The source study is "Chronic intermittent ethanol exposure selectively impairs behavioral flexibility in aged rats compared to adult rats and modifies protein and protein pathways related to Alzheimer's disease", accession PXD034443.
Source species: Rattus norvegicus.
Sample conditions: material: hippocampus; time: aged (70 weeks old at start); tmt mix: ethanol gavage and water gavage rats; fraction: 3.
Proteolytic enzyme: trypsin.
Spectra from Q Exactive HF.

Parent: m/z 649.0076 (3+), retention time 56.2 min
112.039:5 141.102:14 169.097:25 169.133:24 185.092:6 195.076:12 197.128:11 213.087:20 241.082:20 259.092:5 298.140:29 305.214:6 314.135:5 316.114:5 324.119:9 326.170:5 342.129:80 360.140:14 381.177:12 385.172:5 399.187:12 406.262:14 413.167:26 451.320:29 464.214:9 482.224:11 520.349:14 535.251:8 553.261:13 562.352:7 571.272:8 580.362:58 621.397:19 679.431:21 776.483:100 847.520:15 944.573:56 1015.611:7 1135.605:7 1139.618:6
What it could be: {"[+42.0106]-SETAPAETTAPAPVEK[+304.2071]": "confident"}
PTMs: acetylation on the N-terminus and a TMTpro tag on K16 | Theoretical neutral mass: 1944.0012 Da | Error: -0.1 ppm | Explained intensity: 76% | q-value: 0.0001 | Protein: Histone H1.5 (H1-5, D3ZBN0) | Residues: 2-17 | Stretches of unproven order: S1-E2, A4-T9
Identified fragments: int AP-CO at 141.102, int AP at 169.097, int PV-CO at 169.133, int PV at 197.128, b2-H2O+ at 241.082, b2+ at 259.092, int PAE at 298.140, cleaved tag at 305.214, int PVE at 326.170, b3-H2O+ at 342.129, b3+ at 360.140, int ETAP at 399.187, b4-H2O+ at 413.167, y1+ at 451.320, y2-H2O+ at 562.352, int PAETTA at 571.272, y2+ at 580.362, y3+ at 679.431, y4+ at 776.483, y5+ at 847.520, y6+ at 944.573, y7+ at 1015.611